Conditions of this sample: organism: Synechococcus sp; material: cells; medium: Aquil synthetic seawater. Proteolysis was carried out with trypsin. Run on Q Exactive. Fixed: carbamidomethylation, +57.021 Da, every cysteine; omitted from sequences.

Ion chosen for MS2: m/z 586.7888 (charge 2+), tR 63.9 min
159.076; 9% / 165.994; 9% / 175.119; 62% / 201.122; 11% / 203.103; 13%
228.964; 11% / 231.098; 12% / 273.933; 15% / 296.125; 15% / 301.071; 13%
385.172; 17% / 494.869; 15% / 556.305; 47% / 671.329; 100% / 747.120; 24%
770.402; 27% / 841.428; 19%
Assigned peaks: y1 = 175.119 | y4 = 556.305 | y5 = 671.329 | y6 = 770.402 | y7 = 841.428 | b2 = 231.098 | b4-H2O = 385.172 | a2 = 203.103
Ranking:
1. ETTAVDLMHR 0.99
Mods: none | Chemical formula: C48H81N15O17S | Error: -2.1 ppm | Residues the ladder does not order: E1-T2, L7-H9